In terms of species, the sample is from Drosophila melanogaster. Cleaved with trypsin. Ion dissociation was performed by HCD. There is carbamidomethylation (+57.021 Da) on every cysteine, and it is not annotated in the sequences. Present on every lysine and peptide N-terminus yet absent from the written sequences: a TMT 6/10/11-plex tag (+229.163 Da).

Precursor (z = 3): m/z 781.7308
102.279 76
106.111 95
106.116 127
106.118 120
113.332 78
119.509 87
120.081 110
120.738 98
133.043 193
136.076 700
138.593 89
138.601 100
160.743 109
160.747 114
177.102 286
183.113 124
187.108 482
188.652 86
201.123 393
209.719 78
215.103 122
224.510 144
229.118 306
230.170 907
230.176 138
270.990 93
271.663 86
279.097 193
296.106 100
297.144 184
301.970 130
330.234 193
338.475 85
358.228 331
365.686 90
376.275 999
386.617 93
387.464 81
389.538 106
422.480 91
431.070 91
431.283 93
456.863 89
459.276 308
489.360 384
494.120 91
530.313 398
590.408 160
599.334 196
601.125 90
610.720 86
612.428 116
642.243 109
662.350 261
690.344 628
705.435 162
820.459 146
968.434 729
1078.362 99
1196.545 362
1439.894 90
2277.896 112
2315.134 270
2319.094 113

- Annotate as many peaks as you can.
  376.275 -> y1 | 230.170 -> whole tag | 968.434 -> b6 | 136.076 -> imm(Y) | 690.344 -> b4 | 187.108 -> internal DV-CO | 530.313 -> b3 | 201.123 -> internal DI-CO | 489.360 -> y2 | 1196.545 -> b8 | 358.228 -> b1 | 459.276 -> b2 | 229.118 -> internal DI | 662.350 -> a4 | 279.097 -> internal YD | 330.234 -> a1 | 133.043 -> imm(C(cam)) | 705.435 -> y4 | 590.408 -> y3 | 820.459 -> y5 | 215.103 -> internal DV | 431.283 -> a2

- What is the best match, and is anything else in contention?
  QTACYDIDVEVDDTLK
Posterior probability: 0.99

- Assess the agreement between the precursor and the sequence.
  The error is -0.5 ppm relative to the theoretical m/z of 781.7312.